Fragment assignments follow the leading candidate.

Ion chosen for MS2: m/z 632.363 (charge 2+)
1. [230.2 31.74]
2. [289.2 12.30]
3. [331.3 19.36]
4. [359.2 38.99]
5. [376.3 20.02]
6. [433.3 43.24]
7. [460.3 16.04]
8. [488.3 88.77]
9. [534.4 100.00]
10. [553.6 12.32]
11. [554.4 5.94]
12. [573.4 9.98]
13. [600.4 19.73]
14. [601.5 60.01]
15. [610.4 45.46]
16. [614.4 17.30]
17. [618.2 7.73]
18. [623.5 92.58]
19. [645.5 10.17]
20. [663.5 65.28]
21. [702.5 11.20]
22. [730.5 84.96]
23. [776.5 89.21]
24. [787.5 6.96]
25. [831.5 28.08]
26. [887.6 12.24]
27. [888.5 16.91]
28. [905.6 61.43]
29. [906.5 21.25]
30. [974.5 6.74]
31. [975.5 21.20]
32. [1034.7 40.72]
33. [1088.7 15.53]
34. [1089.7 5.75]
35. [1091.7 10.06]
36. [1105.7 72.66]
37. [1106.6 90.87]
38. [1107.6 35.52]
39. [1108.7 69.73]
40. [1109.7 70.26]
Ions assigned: {"376.3": "y1 +K(+229.16)", "433.3": "y2 +G", "534.4": "y3 +T", "663.5": "y4 +E", "776.5": "y5 +L", "905.6": "y6 +E", "359.2": "b1 +(+229.16)-E", "488.3": "b2 +E", "601.5": "b3 +L", "730.5": "b4 +E", "831.5": "b5 +T", "888.5": "b6 +G", "645.5": "y4-H2O", "887.6": "y6-H2O", "331.3": "a1", "460.3": "a2", "573.4": "a3", "702.5": "a4", "623.5": "p-H2O 2+", "906.5": "y6 M+1"}
Matches: {"(+229.16)-EELETGK(+229.16)": "99%"}
Modifications: a TMT 6/10/11-plex tag on the N-terminus and a TMT 6/10/11-plex tag on K7
Molecular formula: C49[13C]8H96N10[15N]2O19
Calculated mass: 1262.7124 Da
Matched intensity: 60%
Bonds covered: 6 of 6
Organism: Homo sapiens
Measured neutral mass: 1262.711 Da
Stretches of unproven order: none

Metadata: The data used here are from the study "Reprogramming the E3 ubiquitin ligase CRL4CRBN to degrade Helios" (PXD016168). This one is from Homo sapiens. Peptides were generated by digestion with trypsin. Spectra were recorded on Orbitrap Fusion Lumos using CID fragmentation. Low-resolution MS/MS; allow 0.5 m/z on fragment masses.